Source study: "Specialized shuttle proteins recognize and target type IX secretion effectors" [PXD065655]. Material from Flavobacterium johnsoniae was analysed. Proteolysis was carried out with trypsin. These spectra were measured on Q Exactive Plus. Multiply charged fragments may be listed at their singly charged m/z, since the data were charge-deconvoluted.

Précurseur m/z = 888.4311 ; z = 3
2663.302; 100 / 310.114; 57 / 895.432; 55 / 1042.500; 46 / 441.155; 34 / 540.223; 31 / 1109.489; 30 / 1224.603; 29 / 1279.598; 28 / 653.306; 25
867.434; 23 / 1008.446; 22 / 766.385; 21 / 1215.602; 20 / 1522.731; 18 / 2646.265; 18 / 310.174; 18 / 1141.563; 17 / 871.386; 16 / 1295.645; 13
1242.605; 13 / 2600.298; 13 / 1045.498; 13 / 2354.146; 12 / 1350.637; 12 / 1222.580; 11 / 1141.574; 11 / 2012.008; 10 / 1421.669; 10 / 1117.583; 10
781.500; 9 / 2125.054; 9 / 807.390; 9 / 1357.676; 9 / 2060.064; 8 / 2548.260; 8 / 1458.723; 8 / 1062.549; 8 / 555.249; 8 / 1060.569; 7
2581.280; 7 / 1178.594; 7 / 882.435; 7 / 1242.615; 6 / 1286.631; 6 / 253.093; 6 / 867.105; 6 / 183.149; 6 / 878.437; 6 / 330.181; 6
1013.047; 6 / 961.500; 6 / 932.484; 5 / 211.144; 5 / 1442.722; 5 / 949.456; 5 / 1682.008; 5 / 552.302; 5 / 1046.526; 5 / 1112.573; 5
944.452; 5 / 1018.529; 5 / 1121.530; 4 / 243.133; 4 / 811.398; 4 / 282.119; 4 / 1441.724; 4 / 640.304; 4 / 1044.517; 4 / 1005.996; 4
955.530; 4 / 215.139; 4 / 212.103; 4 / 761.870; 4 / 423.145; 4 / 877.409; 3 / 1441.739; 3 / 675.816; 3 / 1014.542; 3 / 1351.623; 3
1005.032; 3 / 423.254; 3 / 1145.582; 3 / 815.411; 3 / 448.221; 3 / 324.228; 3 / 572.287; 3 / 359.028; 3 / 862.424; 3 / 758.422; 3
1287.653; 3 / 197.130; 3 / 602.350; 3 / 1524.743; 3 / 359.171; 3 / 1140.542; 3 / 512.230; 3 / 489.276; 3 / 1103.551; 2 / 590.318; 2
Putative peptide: (cam)-DHMVLLEFVTAAGITHGM(ox)DELYK
Match probability: 30%
Not ruled out: DH(cam)MVLLEFVTAAGITHGM(ox)DELYK 25%; D(cam)HMVLLEFVTAAGITHGM(ox)DELYK 15%
Precursor neutral mass: 2662.271 Da
Annotated peaks under the best match:
b2: 310.114
b7: 895.432
b8: 1042.500
b3: 441.155
b4: 540.223
y9: 1109.489
b10-H2O: 1224.603
y11: 1279.598
b5: 653.306
a7: 867.434
y8: 1008.446
b6: 766.385
y11-CH4SO: 1215.602
y14: 1522.731
y2: 310.174
y7: 871.386
b11-H2O: 1295.645
y9-CH4SO: 1045.498
y12: 1350.637
y10: 1222.580
b9: 1141.574
y13: 1421.669
y7-CH4SO: 807.390
y13-CH4SO: 1357.676
y19-CH4SO: 2060.064
y14-CH4SO: 1458.723
y19++: 1062.549
y9++: 555.249
parent-H2O+++: 882.435
b10: 1242.615
y12-CH4SO: 1286.631
parent-CH4SO+++: 867.105
b13 isotope: 1442.722
y17++: 949.456
y4: 552.302
y8-CH4SO: 944.452
int(LE): 243.133
y15++: 811.398
a2: 282.119
b13: 1441.724
y11++: 640.304
y18++: 1005.996
int(IT): 215.139
y14++: 761.870
b3-H2O: 423.145
y12++: 675.816
y3: 423.254
b7++: 448.221
int(IT-H2O): 197.130
a4: 512.230
y20-NH3++: 1103.551